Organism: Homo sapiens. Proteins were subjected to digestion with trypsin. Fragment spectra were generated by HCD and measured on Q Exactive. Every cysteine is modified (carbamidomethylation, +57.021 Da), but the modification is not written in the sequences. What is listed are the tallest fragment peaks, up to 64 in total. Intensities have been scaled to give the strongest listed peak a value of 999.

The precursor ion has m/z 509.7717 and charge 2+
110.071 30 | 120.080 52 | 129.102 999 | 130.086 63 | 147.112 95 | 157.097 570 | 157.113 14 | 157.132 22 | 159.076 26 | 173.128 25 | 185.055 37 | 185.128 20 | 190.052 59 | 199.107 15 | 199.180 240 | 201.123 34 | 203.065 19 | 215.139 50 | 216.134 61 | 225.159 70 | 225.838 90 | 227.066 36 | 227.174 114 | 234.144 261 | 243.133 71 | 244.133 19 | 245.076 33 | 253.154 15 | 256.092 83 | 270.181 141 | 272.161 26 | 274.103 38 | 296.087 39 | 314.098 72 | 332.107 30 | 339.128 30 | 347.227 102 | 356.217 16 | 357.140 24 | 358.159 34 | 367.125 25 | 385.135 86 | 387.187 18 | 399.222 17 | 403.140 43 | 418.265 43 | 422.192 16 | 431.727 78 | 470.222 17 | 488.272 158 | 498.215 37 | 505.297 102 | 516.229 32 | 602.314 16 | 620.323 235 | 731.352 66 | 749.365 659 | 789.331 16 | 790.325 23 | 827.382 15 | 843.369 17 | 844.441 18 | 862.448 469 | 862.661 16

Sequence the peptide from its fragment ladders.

The neutral mass of the precursor (m/z 509.7717, 2+) is 1017.529 Da.

y series | from C-terminus | start H2O + H+ (19.018):
y1 147.112: +128.094 = K
y2 234.144: +87.032 = S
y3 347.227: +113.083 = L/I
y4 418.265: +71.038 = A
y5 505.297: +87.032 = S
y6 620.323: +115.026 = D
y7 749.365: +129.042 = E
y8 862.448: +113.083 = L/I
Final y -> MH+: 156.09 = possibly R, or G + V (order not shown)

b series, read from the N-terminus, starting from a proton (1.007):
b? 157.097: +156.090 = possibly R, or G + V (order not shown)
b? 270.181: +113.084 = L/I
b? 399.222: +129.041 = E

Sequence with mass gaps: [156.090 Da]LEDSALSK. L = Leu or Ile.

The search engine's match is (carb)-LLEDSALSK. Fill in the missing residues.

- (carb)-L: calculated 156.090, observed 156.090
Whole peptide: calculated 1017.534 Da, measured 1017.529.

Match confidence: strong, 85%
Peak identities: [(147.112, "y_1"), (234.144, "y_2"), (347.227, "y_3"), (418.265, "y_4"), (505.297, "y_5"), (253.154, "y_5^2"), (620.323, "y_6"), (749.365, "y_7"), (862.448, "y_8"), (431.727, "y_8^2"), (157.097, "b_1"), (270.181, "b_2"), (399.222, "b_3"), (130.086, "y_1-17"), (216.134, "y_2-18"), (201.123, "y_4-17^2"), (488.272, "y_5-17"), (602.314, "y_6-18"), (731.352, "y_7-18"), (844.441, "y_8-18"), (129.102, "a_1"), (157.132, "AL-28 internal"), (159.076, "SA internal"), (185.055, "DS-18 internal"), (185.128, "AL internal"), (203.065, "DS internal"), (215.139, "LE-28 internal"), (227.066, "ED-18 internal"), (243.133, "LE internal"), (245.076, "ED internal"), (256.092, "DSA-18 internal"), (272.161, "SAL internal"), (274.103, "DSA internal"), (314.098, "EDS-18 internal"), (332.107, "EDS internal"), (358.159, "LED internal"), (387.187, "DSAL internal")]